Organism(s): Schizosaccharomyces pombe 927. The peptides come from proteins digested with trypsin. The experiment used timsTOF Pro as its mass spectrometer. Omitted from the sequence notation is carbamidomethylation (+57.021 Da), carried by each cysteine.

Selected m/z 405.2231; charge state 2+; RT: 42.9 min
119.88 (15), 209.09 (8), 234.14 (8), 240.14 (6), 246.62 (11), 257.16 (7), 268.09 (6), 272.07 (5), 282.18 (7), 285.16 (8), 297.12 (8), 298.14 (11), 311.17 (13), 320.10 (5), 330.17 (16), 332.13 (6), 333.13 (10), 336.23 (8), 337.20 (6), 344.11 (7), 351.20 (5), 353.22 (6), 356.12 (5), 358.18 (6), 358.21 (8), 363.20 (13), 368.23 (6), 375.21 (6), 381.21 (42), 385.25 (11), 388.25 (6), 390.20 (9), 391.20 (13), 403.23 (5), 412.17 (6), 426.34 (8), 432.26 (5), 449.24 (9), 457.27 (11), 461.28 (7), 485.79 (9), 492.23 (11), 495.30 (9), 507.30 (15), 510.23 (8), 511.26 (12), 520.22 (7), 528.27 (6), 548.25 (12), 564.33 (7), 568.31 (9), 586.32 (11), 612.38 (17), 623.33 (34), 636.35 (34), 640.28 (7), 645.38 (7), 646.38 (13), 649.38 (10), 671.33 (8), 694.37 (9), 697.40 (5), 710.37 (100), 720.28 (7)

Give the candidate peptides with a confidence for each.
VSEIFSK [good]

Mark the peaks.
y6 = 710.37, y3 = 381.21, y5 = 623.33, internal SEI = 330.17, y3-H2O = 363.20, b3-H2O = 298.14, internal EIF = 390.20, y2 = 234.14

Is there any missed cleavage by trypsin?
No, none.

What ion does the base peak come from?
Ion: y6. m/z: 710.37. Corresponds to the last 6 residues (SEIFSK), charge 1+.

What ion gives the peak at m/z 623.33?
m/z 623.33 is labelled y5, which refers to the last 5 residues (EIFSK), charge 1+.